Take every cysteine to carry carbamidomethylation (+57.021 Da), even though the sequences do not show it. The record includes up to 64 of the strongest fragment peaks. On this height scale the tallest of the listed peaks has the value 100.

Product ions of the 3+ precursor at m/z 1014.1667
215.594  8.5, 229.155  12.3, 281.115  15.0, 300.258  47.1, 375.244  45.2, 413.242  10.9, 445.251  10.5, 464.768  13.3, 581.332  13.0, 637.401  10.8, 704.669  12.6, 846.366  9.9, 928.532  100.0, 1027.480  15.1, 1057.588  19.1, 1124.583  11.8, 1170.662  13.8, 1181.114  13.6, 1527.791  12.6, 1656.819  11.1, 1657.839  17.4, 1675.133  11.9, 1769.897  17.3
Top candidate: VQS(+79.97)GLDLFSMLLEQNDLEPGHTELLR(+6.02)
Confidence: high
Alternatives: nothing close
Theoretical neutral mass: 3039.4720 Da
Explained intensity: 56%
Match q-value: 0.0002
From protein: FAS-associated death domain protein (FADD, Q13158)
Protein's organism: Homo sapiens
Order not fixed by the main ion series: V1-D6, F8-L11, Q14-D16, P19-H21, T22-R26
Interpreted peaks: y5 = 637.40 | y8 = 928.53 | y8++ = 464.77 | y9 = 1057.59 | y10 = 1170.66 | y13 = 1527.79 | y14 = 1656.82 | y15 = 1769.90 | y19++ = 1124.58 | y20++ = 1181.11 | b15-H3PO4 = 1657.84 | internal SMLL = 445.25

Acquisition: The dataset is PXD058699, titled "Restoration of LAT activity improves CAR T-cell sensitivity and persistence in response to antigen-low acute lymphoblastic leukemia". This sample is of Homo sapiens origin. The sample: strain: Jurkat (CD22BBz CAR clone) co-incubated with NALM6; material: cells; time: 15 min co-incubation; extract: phosphopeptides (TiO2 and Fe-NTA enrichment); fraction: high pH fraction 5. The digestion used trypsin. Mass spectrometer: Q Exactive HF-X. Fragmentation method: HCD.